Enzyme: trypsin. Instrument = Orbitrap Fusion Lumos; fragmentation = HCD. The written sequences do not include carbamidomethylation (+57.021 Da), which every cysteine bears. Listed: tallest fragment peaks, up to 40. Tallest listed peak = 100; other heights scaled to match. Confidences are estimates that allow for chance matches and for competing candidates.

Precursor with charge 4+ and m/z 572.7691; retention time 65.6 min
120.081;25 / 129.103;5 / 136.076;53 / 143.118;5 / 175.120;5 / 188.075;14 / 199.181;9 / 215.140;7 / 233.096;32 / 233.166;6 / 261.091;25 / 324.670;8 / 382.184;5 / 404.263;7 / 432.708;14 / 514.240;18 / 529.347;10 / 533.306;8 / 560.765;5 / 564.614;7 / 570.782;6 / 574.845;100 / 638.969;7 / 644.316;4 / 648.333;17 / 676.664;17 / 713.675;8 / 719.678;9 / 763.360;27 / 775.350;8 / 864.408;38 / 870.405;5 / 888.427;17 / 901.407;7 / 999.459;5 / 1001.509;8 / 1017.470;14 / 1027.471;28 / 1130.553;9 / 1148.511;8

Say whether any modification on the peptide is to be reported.
None to report.

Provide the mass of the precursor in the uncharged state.
Computed: 2287.047 Da. Method: (m/z − 1.00728) × 4.

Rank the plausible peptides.
MELLDHDFFIYTDDETRK
Certainty: confident, 99%

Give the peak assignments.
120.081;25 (F immonium) / 129.103;5 (y1-H2O) / 136.076;53 (Y immonium) / 143.118;5 (unknown) / 175.120;5 (unknown) / 188.075;14 (unknown) / 199.181;9 (unknown) / 215.140;7 (unknown) / 233.096;32 (a2) / 233.166;6 (unknown) / 261.091;25 (b2) / 324.670;8 (y5 2+) / 382.184;5 (y6 2+) / 404.263;7 (y3) / 432.708;14 (y7 2+) / 514.240;18 (y8 2+) / 529.347;10 (unknown) / 533.306;8 (y4) / 560.765;5 (unknown) / 564.614;7 (unknown) / 570.782;6 (y9 2+) / 574.845;100 (unknown) / 638.969;7 (y15 3+) / 644.316;4 (y10 2+) / 648.333;17 (y5) / 676.664;17 (y16 3+) / 713.675;8 (unknown) / 719.678;9 (y17 3+) / 763.360;27 (y6) / 775.350;8 (unknown) / 864.408;38 (y7) / 870.405;5 (unknown) / 888.427;17 (unknown) / 901.407;7 (y14 2+) / 999.459;5 (unknown) / 1001.509;8 (unknown) / 1017.470;14 (unknown) / 1027.471;28 (y8) / 1130.553;9 (unknown) / 1148.511;8 (b9)

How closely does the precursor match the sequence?
m/z calculated: 572.7690. Resulting error: +0.3 ppm.

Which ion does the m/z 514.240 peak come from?
m/z: 514.240 | Ion: y8 2+ | Description: the last 8 residues (YTDDETRK), charge 2+

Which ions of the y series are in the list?
y3, y4, y5, y6, y7, y8, y9, y10, y14, y15, y16 and y17.

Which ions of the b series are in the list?
b2 and b9.